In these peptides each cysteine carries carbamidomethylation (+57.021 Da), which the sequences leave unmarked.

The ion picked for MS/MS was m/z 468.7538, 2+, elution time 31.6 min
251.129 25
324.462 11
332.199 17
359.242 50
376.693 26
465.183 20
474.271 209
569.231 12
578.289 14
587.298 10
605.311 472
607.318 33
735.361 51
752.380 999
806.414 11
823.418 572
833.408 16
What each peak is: y3 +ALR at 359.242; y4 +D at 474.271; y5 +M at 605.311; y6 +F at 752.380; y6^2+ at 376.693; y7 +A at 823.418; b3 +LAF at 332.199; y5-H2O at 587.298; AFMD internal at 465.183
Top hit: LAFMDALR
Probability correct: 99%
Modifications: none
Monoisotopic mass: 935.4899 Da
Mass error: +3.4 ppm
Measured neutral mass: 935.493 Da
Residues the ladder does not order: A6-R8

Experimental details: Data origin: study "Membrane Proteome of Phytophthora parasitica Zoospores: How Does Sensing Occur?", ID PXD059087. The analysed material came from Phytophthora nicotianae. Conditions of this sample: material: zoospore flagella membrane fraction; time: zoospore stage; medium: V8 liquid medium, then 2% water agar for 7 days, zoospores released in water; extract: membrane-enriched (Mem-PER), SDS-PAGE gel band in-gel tryptic digest. The sample was digested using trypsin. The instrument in this experiment was timsTOF Pro.